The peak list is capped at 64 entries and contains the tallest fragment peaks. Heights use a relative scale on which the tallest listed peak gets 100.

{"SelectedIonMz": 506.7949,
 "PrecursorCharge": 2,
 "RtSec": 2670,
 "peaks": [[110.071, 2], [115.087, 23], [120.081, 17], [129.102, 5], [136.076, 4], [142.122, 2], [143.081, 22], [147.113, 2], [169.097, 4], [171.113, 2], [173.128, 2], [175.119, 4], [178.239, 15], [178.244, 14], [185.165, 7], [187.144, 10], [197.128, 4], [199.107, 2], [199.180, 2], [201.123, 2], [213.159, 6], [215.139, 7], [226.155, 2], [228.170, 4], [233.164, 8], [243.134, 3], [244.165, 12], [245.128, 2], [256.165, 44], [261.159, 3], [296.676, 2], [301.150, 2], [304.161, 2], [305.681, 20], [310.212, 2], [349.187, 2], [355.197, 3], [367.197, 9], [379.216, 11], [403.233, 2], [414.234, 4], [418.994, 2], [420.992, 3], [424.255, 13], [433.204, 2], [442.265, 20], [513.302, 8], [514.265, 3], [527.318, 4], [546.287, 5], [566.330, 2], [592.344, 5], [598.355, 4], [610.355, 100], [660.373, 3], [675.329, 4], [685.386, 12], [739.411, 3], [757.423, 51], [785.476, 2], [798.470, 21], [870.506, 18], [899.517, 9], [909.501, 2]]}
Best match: (+43.01)-VIFPAPTPK
Certainty: likely
Neutral mass: 1011.575 Da
Fragment ions: 115.09 is a1; 120.08 is Imm-F; 129.10 is y1-H2O; 143.08 is b1; 147.11 is y1; 169.10 is internal PA; 171.11 is internal PT-CO; 199.11 is internal PT; 226.16 is y2-H2O; 228.17 is a2; 233.16 is internal IF-CO; 244.17 is y2; 245.13 is internal FP; 256.17 is b2; 261.16 is internal IF; 296.68 is y6-H2O^2+; 305.68 is y6^2+; 367.20 is internal PAPT; 379.22 is y7^2+; 403.23 is b3; 424.26 is y4-H2O; 442.27 is y4; 513.30 is y5; 592.34 is y6-H2O; 610.36 is y6; 739.41 is y7-H2O; 757.42 is y7; 870.51 is y8

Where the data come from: Taxon: Homo sapiens. Sample conditions: material: post mortem brain cortex. Digestion: trypsin. How were the spectra acquired? On Orbitrap Fusion Lumos, using HCD.